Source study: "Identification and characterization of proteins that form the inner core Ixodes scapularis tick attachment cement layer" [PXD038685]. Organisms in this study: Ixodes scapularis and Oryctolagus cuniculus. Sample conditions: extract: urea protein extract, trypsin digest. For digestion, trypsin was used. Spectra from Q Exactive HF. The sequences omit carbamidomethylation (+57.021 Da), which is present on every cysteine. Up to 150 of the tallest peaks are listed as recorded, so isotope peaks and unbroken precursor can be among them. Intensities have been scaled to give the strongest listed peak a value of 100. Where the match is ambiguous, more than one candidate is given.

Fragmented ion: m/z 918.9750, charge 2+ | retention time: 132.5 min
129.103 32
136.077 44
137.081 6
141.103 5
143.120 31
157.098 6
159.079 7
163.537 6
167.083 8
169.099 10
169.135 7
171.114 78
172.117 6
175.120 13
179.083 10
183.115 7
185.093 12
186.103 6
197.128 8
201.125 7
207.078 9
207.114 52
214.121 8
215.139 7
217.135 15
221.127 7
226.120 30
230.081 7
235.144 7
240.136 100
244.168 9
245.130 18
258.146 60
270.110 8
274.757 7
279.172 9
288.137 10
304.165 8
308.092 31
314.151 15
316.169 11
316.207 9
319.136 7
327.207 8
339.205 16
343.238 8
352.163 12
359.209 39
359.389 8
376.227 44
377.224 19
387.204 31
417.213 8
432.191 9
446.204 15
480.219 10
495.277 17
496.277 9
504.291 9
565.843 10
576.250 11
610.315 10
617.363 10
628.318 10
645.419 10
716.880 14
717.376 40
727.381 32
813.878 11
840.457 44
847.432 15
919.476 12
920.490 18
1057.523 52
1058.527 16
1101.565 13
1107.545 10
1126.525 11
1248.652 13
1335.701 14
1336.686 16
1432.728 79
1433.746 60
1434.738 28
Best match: VASFPSFNFIVDHPFL (prob. 0.99)
PTMs: none
Elemental formula: C91H125N19O22
Intensity explained: 40%
Bonds covered: 11 of 15
From protein: Blood meal-induced serine protease inhibitor (A0A068EU07)
Residues: 357-372
Organism: Ixodes scapularis
Neutral mass: 1835.935 Da
Specificity: one end was not made by the enzyme
Order taken from the database: V1-A2, N8-F9, D12-H13, F15-L16
Fragment annotation: 143.120 a2, 171.114 b2, 172.117 b2 iso1, 240.136 b3-H2O, 258.146 b3, 279.172 y2, 352.163 internal VDH, 376.227 y3, 387.204 b4-H2O, 446.204 internal PSFN, 495.277 y4-H2O, 496.277 y4-H2O iso1, 628.318 y5, 716.880 y12 2+, 727.381 y6, 840.457 y7, 1101.565 y9, 1248.652 y10, 1335.701 y11, 1432.728 y12